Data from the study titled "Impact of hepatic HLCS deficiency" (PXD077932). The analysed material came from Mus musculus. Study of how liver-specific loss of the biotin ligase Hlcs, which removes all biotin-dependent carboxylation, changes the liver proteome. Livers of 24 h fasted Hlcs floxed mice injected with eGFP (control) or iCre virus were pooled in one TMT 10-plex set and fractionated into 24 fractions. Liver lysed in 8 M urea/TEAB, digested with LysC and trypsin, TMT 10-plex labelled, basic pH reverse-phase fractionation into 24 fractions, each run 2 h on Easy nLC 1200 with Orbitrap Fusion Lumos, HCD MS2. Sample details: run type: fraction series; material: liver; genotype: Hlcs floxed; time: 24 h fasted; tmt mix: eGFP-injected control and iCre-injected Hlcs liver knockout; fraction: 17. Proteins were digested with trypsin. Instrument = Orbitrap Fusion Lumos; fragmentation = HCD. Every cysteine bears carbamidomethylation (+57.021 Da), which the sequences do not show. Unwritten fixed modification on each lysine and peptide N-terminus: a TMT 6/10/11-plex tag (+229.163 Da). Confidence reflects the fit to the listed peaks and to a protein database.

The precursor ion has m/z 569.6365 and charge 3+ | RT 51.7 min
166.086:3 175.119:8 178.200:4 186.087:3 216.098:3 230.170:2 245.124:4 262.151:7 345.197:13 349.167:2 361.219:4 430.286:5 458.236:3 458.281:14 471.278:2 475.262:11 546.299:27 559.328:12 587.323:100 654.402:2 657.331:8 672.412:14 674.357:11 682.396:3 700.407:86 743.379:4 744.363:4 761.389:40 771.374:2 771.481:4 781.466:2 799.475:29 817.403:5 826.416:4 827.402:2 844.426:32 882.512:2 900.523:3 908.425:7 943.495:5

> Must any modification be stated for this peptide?
The answer is yes: oxidation on M6.

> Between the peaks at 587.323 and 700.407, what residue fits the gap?
The spacing comes out at 113.084. That corresponds to leucine or isoleucine (L/I), residue mass 113.084.

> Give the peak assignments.
175.119 y1 +R; 262.151 y2 +S; 361.219 y3 +V; 475.262 y4 +N; 546.299 y5 +A; 674.357 y6 +Q; 761.389 y7 +S; 908.425 y8 +M[Oxidation]; 345.197 b1 +D; 458.281 b2 +I; 587.323 b3 +E; 700.407 b4 +L; 799.475 b5 +V; 245.124 y2-NH3; 458.236 y4-NH3; 657.331 y6-NH3; 743.379 y7-H2O; 744.363 y7-NH3; 844.426 y8-CH4SO; 943.495 y9-CH4SO; 682.396 b4-H2O; 781.466 b5-H2O; 882.512 b6-CH4SO; 430.286 a2; 559.328 a3; 672.412 a4; 771.481 a5; 186.087 AN internal; 216.098 SQ internal; 230.170 intact tag

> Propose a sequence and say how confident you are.
DIELVM[Oxidation]SQANVSR (confident)

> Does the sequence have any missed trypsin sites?
No missed sites.